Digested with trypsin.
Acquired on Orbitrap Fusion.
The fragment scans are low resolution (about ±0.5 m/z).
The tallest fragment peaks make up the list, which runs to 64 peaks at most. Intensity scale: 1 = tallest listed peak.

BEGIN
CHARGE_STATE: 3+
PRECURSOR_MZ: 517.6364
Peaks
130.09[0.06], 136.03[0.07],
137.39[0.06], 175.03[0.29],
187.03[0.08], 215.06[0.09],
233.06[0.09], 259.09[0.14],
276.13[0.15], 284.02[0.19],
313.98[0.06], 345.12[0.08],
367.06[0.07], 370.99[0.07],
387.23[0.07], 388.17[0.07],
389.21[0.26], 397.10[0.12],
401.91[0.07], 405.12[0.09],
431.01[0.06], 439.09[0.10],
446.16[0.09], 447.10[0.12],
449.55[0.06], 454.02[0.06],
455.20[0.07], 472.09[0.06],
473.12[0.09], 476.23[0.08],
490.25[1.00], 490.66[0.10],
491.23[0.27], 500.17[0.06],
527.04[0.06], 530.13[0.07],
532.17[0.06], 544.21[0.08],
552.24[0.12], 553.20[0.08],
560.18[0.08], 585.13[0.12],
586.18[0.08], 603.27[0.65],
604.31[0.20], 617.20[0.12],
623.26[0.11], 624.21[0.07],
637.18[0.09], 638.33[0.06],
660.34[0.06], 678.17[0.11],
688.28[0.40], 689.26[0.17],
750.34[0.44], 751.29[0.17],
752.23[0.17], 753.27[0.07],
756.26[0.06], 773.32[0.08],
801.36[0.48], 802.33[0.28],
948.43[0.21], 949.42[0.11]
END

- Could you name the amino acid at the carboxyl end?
  Arginine [R].

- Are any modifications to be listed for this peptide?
  No reportable modification.

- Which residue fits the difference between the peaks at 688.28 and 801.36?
  The peaks are 113.08 apart, matching leucine or isoleucine (L/I) with residue mass 113.08.

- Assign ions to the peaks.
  {"136.03": "imm. Y", "175.03": "y1", "259.09": "y2-17", "276.13": "y2", "345.12": "b6^2+", "387.23": "b3-18", "389.21": "y3", "405.12": "b3", "490.25": "y4", "603.27": "y5", "604.31": "y5 iso1", "617.20": "b5", "688.28": "b6", "689.26": "b6 iso1", "750.34": "y6", "751.29": "y6 iso1", "801.36": "b7", "802.33": "b7 iso1", "948.43": "b8", "949.42": "b8 iso1"}

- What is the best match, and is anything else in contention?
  {"KLYPDALFITITR": "99%"}

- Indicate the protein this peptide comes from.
  Sulfotransferase (Tery_3131, Q10ZR3), residues 250 to 262.

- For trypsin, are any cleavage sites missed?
  1, located after K1.